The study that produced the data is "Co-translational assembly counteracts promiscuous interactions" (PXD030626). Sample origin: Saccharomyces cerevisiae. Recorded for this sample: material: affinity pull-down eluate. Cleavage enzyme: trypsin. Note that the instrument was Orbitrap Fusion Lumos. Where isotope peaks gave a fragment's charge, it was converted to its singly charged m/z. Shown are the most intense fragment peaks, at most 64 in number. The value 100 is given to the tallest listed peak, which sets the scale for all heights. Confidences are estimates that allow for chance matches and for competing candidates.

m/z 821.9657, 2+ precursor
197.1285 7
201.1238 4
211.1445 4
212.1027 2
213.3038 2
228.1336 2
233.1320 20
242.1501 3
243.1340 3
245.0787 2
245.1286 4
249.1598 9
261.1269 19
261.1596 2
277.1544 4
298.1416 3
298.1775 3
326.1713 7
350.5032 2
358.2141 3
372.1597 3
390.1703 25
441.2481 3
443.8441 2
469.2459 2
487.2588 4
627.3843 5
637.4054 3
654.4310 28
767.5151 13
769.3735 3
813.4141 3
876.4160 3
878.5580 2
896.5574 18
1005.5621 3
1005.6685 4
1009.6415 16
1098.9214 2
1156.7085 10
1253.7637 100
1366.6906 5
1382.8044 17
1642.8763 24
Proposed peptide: M[+15.9949]IEPFLEIPVGIIR
ID confidence: confident
Mods: oxidation on M1
Formula: C77H127N17O20S
Monoisotopic mass: 1641.9164 Da
Backbone bonds with an ion: 7 of 13
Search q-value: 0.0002
Precursor neutral mass: 1641.917 Da
Order not shown by the fragments: M1-I2, P9-R14
Explained peaks: y11 (1253.7637); y6 (654.4310); b3 (390.1703); a2 (233.1320); b2 (261.1269); y8 (896.5574); y12 (1382.8044); y9 (1009.6415); y7 (767.5151); y10 (1156.7085); b3-CH4SO (326.1713); b2-CH4SO (197.1285); y11^2 (627.3843); int. IEPF (487.2588); int. IP (211.1445); int. PF (245.1286); b3-H2O (372.1597); int. IE (243.1340); b7 (876.4160); int. PFL (358.2141); y6-NH3 (637.4054); int. FL (261.1596)